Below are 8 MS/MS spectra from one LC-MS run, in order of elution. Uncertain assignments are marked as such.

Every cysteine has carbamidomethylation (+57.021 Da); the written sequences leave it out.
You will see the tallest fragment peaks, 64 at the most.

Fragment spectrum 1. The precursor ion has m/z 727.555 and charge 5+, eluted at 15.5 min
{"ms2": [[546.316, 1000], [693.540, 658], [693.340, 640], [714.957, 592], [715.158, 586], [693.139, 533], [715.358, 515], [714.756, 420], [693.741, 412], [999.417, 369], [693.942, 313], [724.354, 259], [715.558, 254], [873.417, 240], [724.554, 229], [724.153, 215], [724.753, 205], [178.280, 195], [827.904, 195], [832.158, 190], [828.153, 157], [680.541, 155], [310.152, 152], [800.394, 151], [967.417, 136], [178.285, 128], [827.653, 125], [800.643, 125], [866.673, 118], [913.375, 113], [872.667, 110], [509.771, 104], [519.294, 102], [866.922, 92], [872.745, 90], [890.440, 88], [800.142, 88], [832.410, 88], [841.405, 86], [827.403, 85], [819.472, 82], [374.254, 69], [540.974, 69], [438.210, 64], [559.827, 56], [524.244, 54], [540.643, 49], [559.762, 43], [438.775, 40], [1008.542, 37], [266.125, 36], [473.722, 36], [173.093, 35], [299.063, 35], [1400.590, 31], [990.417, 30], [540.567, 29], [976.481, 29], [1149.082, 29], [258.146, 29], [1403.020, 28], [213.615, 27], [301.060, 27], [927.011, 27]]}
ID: TAHQCIQAHAHM[Oxidation]SEYTDVRLIHKENQPFQK
Est. probability: 0.90
Theoretical neutral mass: 3632.7365 Da | Explained intensity: 68% | Neutral mass: 3632.739 Da
Marked peaks:
- 546.32: y_13^3+
- 693.54: y_28^5+ 2nd isotope
- 693.34: y_28^5+ isotope
- 714.96: precursor-CH4SO^5+ isotope
- 715.16: precursor-CH4SO^5+ 2nd isotope
- 693.14: y_28^5+
- 715.36: precursor-CH4SO^5+ 3rd isotope
- 714.76: precursor-CH4SO^5+
- 693.74: y_28^5+ 3rd isotope
- 999.42: b_17^2+
- 724.35: precursor-NH3^5+ isotope
- 873.42: y_7-NH3
- 724.55: precursor-NH3^5+ 2nd isotope
- 724.15: precursor-NH3^5+
- 724.75: precursor-NH3^5+ 3rd isotope
- 310.15: b_3
- 509.77: y_8^2+
- 519.29: y_4
- 872.75: b_22^3+
- 890.44: y_7
- 438.21: b_4
- 524.24: b_9^2+
- 559.76: b_10^2+
- 1008.54: y_16^2+
- 173.09: b_2
- 990.42: b_17-H2O^2+
- 258.15: y_2-NH3
- 927.01: y_15^2+

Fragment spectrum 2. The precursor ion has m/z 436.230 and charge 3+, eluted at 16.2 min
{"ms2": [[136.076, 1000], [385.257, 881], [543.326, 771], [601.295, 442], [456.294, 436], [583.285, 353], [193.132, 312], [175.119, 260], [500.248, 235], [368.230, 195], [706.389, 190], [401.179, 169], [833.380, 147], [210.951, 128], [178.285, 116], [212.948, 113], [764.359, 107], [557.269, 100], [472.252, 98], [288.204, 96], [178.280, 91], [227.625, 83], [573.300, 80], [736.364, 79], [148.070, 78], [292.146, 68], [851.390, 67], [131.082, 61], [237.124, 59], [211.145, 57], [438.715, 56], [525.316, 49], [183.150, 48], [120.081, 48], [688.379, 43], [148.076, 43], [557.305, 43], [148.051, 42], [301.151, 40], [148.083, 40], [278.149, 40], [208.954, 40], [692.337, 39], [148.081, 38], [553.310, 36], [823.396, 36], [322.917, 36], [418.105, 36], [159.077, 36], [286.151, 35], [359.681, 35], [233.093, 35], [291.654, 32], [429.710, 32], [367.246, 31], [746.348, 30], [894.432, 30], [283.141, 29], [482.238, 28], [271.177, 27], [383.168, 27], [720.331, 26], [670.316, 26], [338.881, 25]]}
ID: ERDVTYSAPLR
Est. probability: 0.99
Theoretical neutral mass: 1305.6677 Da | Explained intensity: 81% | Neutral mass: 1305.668 Da
Marked peaks:
- 136.08: imm(Y)
- 385.26: y_3
- 543.33: y_5
- 601.30: b_5
- 456.29: y_4
- 583.29: b_5-H2O
- 193.13: y_3^2+
- 175.12: y_1
- 500.25: b_4
- 368.23: y_3-NH3
- 706.39: y_6
- 401.18: b_3
- 833.38: b_7-H2O
- 764.36: b_6
- 472.25: a_4
- 288.20: y_2
- 573.30: a_5
- 736.36: a_6
- 292.15: b_5-H2O^2+
- 851.39: b_7
- 131.08: internal-SA-CO
- 211.15: internal-PL
- 525.32: y_5-H2O
- 183.15: internal-PL-CO
- 688.38: y_6-H2O
- 301.15: b_5^2+
- 823.40: a_7
- 159.08: internal-SA
- 286.15: b_2
- 367.25: y_3-H2O
- 746.35: b_6-H2O
- 482.24: b_4-H2O
- 271.18: y_2-NH3
- 383.17: b_3-H2O

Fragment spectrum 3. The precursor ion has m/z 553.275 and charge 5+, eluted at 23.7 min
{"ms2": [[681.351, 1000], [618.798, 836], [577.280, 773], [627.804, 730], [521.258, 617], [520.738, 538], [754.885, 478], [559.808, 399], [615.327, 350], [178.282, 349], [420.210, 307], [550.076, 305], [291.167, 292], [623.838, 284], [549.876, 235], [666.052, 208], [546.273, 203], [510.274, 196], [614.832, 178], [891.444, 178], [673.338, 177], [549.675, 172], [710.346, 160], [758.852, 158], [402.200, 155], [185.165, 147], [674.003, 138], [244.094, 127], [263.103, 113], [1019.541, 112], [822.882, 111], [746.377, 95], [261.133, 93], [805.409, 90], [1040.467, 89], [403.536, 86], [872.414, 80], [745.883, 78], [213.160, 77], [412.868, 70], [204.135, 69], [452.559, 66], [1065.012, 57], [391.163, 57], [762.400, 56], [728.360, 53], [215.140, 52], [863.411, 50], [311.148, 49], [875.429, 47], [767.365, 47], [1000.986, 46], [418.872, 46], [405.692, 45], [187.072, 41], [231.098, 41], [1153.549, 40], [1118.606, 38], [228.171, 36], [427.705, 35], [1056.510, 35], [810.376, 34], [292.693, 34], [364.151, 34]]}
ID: ADKQTHETELTFDQVKEQLTESGK
Est. probability: 0.99
Theoretical neutral mass: 2761.3406 Da | Explained intensity: 85% | Neutral mass: 2761.339 Da
Marked peaks:
- 681.35: y_12^2+
- 618.80: b_11-H2O^2+
- 577.28: b_10^2+
- 627.80: b_11^2+
- 521.26: y_5
- 520.74: b_9^2+
- 754.89: y_13^2+
- 559.81: y_10^2+
- 615.33: y_11-NH3^2+
- 420.21: y_4
- 550.08: precursor-NH3^5+ isotope
- 291.17: y_3
- 623.84: y_11^2+
- 549.88: precursor-NH3^5+
- 510.27: y_9^2+
- 614.83: y_11-H2O^2+
- 891.44: y_8
- 549.68: precursor-H2O^5+
- 710.35: b_18^3+
- 758.85: b_13^2+
- 402.20: y_4-H2O
- 244.09: internal-DQ
- 263.10: internal-FD
- 1019.54: y_9
- 822.88: b_14^2+
- 746.38: y_13-NH3^2+
- 261.13: y_5^2+
- 805.41: y_14^2+
- 1040.47: b_9
- 872.41: b_15^2+
- 745.88: y_13-H2O^2+
- 204.14: y_2
- 1065.01: b_18^2+
- 391.16: internal-FDQ
- 762.40: y_7
- 215.14: internal-LT
- 863.41: b_15-H2O^2+
- 1000.99: b_17^2+
- 418.87: b_11^3+
- 405.69: b_7^2+
- 187.07: b_2
- 231.10: internal-ET
- 1153.55: b_10
- 1118.61: y_10
- 228.17: internal-VK
- 1056.51: b_18-NH3^2+
- 810.38: b_7
- 364.15: internal-TFD

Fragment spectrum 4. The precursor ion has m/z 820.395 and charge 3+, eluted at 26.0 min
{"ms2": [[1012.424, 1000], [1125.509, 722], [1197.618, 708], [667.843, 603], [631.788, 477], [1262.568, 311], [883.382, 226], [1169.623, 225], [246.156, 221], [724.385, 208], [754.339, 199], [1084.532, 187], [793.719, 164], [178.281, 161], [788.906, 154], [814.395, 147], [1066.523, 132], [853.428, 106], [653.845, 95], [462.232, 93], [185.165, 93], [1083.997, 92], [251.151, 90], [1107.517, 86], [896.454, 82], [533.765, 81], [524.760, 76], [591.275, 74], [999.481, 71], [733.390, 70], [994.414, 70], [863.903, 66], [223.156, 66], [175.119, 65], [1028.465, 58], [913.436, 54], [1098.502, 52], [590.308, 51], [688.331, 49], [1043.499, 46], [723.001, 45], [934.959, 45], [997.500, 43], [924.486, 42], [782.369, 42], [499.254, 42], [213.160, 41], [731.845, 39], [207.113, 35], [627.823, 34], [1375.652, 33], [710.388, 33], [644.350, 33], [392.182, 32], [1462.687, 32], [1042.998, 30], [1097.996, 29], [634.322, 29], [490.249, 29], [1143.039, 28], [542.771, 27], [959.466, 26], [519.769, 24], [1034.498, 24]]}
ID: GFGM[Oxidation]AALNSM[Oxidation]LHIGFSQFELEK
Est. probability: 0.60
Neutral mass: 2458.163 Da
Marked peaks:
- 1012.42: b_10
- 1125.51: b_11
- 1197.62: y_10
- 667.84: y_11^2+
- 631.79: b_12^2+
- 1262.57: b_12
- 724.39: y_12^2+
- 1084.53: y_9
- 814.40: precursor-H2O^3+
- 1066.52: y_9-H2O
- 1084.00: b_20-NH3^2+
- 251.15: internal-LH
- 533.77: y_9-H2O^2+
- 994.41: b_10-H2O
- 223.16: internal-LH-CO
- 590.31: y_10-H2O^2+
- 688.33: b_13^2+
- 1375.65: b_13
- 542.77: y_9^2+

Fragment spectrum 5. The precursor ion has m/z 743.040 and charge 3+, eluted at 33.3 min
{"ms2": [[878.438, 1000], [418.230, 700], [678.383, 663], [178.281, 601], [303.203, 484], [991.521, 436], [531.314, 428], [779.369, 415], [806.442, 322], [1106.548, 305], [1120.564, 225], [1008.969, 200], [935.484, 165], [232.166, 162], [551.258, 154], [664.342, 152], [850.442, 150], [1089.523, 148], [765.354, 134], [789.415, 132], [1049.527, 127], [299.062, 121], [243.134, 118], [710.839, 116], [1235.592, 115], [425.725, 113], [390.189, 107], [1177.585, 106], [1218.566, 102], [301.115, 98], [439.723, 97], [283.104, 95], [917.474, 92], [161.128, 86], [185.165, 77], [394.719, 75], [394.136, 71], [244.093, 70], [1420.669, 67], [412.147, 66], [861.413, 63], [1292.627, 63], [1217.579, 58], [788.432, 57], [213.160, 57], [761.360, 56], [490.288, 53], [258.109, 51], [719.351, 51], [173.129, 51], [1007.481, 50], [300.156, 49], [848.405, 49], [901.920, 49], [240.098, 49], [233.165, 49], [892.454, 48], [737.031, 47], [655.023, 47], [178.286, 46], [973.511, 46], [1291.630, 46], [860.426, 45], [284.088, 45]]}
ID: no peptide assigned
Neutral mass: 2226.098 Da

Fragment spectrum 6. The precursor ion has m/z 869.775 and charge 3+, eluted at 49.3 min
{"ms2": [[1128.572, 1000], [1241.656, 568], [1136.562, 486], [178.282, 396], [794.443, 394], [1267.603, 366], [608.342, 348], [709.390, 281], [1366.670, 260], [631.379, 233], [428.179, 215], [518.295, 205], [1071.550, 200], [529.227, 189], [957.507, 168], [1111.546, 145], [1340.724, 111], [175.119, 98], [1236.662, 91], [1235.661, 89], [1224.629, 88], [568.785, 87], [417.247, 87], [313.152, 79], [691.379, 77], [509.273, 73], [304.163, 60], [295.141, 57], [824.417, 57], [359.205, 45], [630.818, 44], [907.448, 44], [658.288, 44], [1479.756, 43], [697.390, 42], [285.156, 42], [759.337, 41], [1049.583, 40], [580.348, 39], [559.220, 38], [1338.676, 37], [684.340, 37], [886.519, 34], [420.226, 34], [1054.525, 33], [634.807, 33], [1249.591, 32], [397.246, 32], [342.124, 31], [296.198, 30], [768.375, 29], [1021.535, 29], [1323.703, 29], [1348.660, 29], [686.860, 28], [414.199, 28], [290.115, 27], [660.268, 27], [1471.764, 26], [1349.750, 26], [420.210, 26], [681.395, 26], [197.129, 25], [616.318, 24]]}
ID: IETAKNGGNVKEVMDQALEEYIR
Est. probability: 0.60
Neutral mass: 2606.303 Da
Marked peaks:
- 1241.66: b_12
- 1136.56: y_9
- 1267.60: y_10
- 1366.67: y_11
- 1340.72: b_13
- 175.12: y_1
- 1224.63: b_12-NH3
- 568.79: y_9^2+
- 1249.59: y_10-H2O
- 1021.54: y_8
- 1323.70: b_13-NH3
- 1348.66: y_11-H2O
- 1471.76: b_14

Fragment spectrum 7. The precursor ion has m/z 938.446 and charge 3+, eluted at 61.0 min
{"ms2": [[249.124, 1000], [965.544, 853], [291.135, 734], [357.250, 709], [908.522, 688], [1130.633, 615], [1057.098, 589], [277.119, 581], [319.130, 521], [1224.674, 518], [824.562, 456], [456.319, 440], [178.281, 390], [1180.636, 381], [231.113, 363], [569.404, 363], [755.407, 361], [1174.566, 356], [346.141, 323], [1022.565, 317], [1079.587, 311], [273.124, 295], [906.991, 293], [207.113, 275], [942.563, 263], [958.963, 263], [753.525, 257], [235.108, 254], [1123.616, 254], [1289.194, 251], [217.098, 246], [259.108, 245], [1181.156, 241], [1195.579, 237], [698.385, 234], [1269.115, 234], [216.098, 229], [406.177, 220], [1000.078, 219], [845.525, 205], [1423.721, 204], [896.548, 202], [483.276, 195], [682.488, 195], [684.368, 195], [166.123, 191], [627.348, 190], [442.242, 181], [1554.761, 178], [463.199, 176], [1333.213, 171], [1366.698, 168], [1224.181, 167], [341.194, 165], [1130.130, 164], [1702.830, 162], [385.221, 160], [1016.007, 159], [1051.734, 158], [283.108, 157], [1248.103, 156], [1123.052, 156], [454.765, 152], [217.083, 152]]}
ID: EFFESSQLSQFM[Oxidation]DQANPLAELTHK
Est. probability: 0.90
Theoretical neutral mass: 2812.3014 Da | Explained intensity: 22% | Neutral mass: 2812.316 Da
Marked peaks:
- 249.12: a_2
- 908.52: y_8
- 277.12: b_2
- 1022.57: y_9
- 259.11: b_2-H2O
- 1195.58: y_21^2+
- 698.39: y_6
- 1269.12: y_22^2+
- 406.18: b_3-H2O
- 627.35: y_5
- 385.22: y_3
- 454.77: y_8^2+

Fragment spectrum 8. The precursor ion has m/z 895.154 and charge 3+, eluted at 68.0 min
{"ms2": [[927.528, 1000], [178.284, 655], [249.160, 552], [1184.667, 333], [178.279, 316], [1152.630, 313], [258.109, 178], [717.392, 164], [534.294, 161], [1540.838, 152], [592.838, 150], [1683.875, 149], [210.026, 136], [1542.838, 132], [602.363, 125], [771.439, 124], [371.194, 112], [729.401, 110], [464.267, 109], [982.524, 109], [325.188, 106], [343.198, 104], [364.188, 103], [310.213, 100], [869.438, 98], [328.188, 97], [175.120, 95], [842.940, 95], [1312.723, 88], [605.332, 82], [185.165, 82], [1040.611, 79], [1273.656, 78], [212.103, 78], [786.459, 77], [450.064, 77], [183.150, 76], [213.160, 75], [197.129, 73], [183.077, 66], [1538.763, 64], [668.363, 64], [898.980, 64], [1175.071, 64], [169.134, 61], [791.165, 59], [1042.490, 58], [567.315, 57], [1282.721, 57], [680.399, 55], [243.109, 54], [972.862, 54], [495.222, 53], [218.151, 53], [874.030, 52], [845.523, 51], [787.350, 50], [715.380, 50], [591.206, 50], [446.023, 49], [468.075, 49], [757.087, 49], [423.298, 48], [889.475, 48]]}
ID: EAGIPVILFNSPYNQLPIDSNIIR
Est. probability: 0.90
Theoretical neutral mass: 2682.4381 Da | Explained intensity: 31% | Neutral mass: 2682.440 Da
Marked peaks:
- 927.53: y_8
- 258.11: b_3
- 717.39: y_6
- 1542.84: y_13
- 602.36: y_5
- 371.19: b_4
- 464.27: y_8^2+
- 343.20: a_4
- 310.21: internal-IPV
- 175.12: y_1
- 1040.61: y_9
- 183.08: b_2-H2O
- 567.32: b_6
- 1282.72: y_11
- 680.40: b_7
- 423.30: internal-IPVI
- 889.48: precursor-NH3^3+

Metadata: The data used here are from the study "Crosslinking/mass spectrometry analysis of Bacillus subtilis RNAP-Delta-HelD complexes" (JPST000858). Digestion protease: trypsin. The measurements were made on Orbitrap Fusion Lumos.